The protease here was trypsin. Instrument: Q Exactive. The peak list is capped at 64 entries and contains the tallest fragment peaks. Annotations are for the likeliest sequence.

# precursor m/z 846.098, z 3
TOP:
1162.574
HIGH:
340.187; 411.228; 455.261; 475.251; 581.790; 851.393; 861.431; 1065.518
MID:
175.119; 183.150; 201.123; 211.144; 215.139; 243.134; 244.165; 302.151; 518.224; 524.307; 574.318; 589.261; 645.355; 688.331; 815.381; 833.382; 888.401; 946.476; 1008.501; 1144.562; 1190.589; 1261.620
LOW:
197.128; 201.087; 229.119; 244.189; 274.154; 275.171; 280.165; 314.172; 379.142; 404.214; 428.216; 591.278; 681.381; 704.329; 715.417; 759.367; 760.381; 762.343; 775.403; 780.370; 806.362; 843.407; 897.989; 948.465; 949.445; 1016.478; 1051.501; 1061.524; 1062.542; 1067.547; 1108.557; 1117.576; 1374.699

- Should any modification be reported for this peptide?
  Modifications to report: none.

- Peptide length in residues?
  25 residues.

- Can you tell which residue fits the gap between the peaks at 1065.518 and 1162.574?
  The gap comes to 97.056. The residue that fits is proline (P), residue mass 97.053.

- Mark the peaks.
    275.171 y3
  404.214 y4
  475.251 y5
  574.318 y6
  645.355 y7
  861.431 y9
  1008.501 y10
  1065.518 y11
  1162.574 y12
  581.790 y12^2
  851.393 b8
  1061.524 b10
  1190.589 b11
  1261.620 b12
  1374.699 b13
  201.123 y2-NH3
  314.172 y7-H2O^2
  1144.562 y12-H2O
  762.343 b7-H2O
  833.382 b8-H2O
  183.150 internal PI-CO
  201.087 internal EA
  211.144 internal PI
  215.139 internal EL-CO
  243.134 internal EL
  302.151 internal PGF
  340.187 internal PIE
  518.224 internal PGFSE
  524.307 internal PIEAL
  589.261 internal PGFSEA

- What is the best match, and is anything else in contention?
  1. FGMTTELAPIEALPGFSEAVAEGAK (confidence 90%)

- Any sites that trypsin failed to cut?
  No, none.

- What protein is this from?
  Trigger factor (MXAN_6153, Q1CZ89), residues 142 to 166.

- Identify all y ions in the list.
  y3, y4, y5, y6, y7, y9, y10, y11 and y12.

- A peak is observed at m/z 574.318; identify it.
  The ion y6 gives the peak at m/z 574.318; it corresponds to the last 6 residues (VAEGAK), charge 1+.